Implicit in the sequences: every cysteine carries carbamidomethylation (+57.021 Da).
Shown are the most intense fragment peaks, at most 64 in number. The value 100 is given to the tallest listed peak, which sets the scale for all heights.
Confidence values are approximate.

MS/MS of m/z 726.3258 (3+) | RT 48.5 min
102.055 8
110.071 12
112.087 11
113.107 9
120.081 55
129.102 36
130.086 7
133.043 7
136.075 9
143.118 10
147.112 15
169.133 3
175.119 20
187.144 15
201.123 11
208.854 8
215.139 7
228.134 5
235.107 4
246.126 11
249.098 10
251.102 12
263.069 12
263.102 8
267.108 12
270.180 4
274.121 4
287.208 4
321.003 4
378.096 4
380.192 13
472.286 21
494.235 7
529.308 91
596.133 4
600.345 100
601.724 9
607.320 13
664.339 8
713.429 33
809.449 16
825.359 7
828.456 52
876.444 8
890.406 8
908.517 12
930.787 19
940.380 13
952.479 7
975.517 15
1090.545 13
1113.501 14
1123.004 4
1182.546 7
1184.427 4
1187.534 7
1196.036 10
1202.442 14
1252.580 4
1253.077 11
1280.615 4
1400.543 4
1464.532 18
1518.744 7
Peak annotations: no ion series assigned
Candidate peptides: no reliable match

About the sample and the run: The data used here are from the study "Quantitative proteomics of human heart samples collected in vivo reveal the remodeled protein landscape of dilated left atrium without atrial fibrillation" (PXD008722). The sample was prepared from Homo sapiens. Sample conditions: material: right atrium biopsy; clinical group: mitral valve regurgitation; fraction: 8. Digestion was done with trypsin. Fragmentation by HCD; spectra measured on Q Exactive.